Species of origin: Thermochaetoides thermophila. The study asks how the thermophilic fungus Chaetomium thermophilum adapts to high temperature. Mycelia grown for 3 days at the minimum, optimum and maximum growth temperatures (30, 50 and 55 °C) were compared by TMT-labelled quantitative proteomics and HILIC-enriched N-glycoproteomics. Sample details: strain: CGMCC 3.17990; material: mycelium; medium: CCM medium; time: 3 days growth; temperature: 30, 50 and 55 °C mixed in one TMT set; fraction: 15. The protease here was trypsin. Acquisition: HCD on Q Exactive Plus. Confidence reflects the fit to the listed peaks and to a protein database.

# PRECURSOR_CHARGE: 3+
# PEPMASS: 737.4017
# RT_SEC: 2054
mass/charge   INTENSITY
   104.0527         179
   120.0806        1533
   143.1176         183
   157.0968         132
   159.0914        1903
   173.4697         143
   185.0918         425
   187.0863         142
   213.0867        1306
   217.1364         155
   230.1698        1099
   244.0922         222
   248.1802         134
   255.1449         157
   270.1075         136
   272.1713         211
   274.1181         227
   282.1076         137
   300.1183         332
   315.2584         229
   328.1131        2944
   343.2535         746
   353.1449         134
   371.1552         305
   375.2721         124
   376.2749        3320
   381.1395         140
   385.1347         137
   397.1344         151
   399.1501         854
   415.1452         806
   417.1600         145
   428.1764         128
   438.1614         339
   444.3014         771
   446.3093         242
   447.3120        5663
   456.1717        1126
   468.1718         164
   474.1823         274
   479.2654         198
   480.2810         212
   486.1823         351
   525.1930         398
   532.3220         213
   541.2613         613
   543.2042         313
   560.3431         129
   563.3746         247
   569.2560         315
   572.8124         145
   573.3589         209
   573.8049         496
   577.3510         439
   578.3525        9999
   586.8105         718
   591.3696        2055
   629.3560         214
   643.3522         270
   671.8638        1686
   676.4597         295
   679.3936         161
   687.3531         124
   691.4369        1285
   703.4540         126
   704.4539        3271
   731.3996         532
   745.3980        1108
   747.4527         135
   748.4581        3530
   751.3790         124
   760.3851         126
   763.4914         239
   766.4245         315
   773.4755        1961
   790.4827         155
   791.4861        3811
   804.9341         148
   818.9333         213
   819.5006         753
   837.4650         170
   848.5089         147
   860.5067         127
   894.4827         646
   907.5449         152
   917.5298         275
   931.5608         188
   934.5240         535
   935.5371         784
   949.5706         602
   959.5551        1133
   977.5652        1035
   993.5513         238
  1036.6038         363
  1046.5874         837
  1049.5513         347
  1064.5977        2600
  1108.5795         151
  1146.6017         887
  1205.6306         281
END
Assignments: 376.2749 y1, 447.3120 y2, 578.3525 y3, 691.4369 y4, 748.4581 y5, 819.5006 y6, 934.5240 y7, 1049.5513 y8, 1146.6017 y9, 573.8049 y9²⁺, 343.2535 b1, 444.3014 b2, 591.3696 b3, 704.4539 b4, 791.4861 b5, 977.5652 b6, 1064.5977 b7, 560.3431 y3-H2O, 573.3589 b3-H2O, 773.4755 b5-H2O, 959.5551 b6-H2O, 1046.5874 b7-H2O, 315.2584 a1, 563.3746 a3, 676.4597 a4, 763.4914 a5, 949.5706 a6, 1036.6038 a7, 731.3996 precursor-H2O³⁺, 157.0968 internal SP-CO, 185.0918 internal SP, 213.0867 internal PD, 244.0922 internal DAG, 274.1181 internal SW, 282.1076 internal SPD-H2O, 300.1183 internal SPD, 328.1131 internal PDD, 399.1501 internal PDDA, 415.1452 internal SPDD, 456.1717 internal PDDAG, 569.2560 internal PDDAGI, 104.0527 imm M, 120.0806 imm F, 159.0914 imm W, 230.1698 tag ion
Peptide call: [+229.1629]-ITFLSWSPDDAGIMAK[+229.1629]
Probability: 99%
Mods: a TMT 6/10/11-plex tag on the N-terminus and a TMT 6/10/11-plex tag on K16 | Molecular formula: C96[13C]8H162N20[15N]2O28S | Theoretical neutral mass: 2209.1859 Da | Share of listed intensity explained: 80% | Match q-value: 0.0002 | Protein's organism: Chaetomium thermophilum | Measured neutral mass: 2209.183 Da | Stretches of unproven order: none